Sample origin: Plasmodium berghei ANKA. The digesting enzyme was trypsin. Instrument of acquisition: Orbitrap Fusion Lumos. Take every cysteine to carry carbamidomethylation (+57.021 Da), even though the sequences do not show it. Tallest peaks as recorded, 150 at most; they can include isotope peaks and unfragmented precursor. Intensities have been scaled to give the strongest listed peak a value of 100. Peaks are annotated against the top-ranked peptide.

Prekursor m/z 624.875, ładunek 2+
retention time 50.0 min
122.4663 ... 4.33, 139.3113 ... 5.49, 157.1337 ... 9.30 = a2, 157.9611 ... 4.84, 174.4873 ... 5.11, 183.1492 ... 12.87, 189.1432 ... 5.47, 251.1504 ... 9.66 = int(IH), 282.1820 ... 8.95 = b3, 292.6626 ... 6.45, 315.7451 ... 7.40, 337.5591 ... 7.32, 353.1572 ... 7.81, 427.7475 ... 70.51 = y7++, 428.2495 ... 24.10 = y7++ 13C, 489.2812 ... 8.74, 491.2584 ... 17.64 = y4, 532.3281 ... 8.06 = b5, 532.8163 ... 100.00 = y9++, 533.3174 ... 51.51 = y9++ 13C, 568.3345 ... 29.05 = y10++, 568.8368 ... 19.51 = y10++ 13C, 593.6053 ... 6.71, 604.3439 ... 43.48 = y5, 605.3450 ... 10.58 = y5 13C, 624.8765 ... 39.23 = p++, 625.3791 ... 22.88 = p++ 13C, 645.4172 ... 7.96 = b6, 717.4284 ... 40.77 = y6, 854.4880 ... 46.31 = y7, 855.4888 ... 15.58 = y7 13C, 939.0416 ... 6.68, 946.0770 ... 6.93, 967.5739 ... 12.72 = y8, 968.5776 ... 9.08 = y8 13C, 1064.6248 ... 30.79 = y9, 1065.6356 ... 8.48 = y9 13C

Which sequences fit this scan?
IAPIHLLSTQR (0.99)